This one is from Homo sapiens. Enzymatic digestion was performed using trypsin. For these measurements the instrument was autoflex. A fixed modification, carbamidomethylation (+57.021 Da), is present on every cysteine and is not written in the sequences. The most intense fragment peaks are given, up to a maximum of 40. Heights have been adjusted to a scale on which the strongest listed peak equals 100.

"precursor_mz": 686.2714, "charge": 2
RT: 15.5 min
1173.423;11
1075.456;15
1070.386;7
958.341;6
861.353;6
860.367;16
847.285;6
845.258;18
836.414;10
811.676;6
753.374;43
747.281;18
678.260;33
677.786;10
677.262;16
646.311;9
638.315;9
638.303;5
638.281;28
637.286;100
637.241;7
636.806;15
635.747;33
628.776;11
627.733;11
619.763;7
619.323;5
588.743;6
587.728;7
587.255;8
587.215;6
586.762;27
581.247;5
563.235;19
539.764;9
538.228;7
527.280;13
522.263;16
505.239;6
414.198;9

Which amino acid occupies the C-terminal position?
Arginine, R.

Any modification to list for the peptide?
Yes, specifically phosphorylation on S6.

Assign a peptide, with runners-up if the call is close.
TPSQLS[Phospho]DNNCR
ID confidence: confident

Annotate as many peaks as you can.
637.29 p-H3PO4++, 678.26 y(5), 635.75 y(10)++, 586.76 y(10)-H3PO4++, 563.24 y(4), 845.26 y(6), 747.28 y(6)-H3PO4, 677.26 p-H2O++, 860.37 y(7)-H3PO4, 1075.46 y(9)-H3PO4, 527.28 b(5), 1173.42 y(9), 414.20 b(4), 538.23 y(9)-H3PO4++, 958.34 y(7), 587.22 y(9)++

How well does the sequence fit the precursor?
The calculated m/z comes out at 686.2716, for an error of -0.3 ppm.

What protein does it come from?
Vacuolar protein sorting-associated protein 26B (VPS26B, Q4G0F5), residues 325 to 335.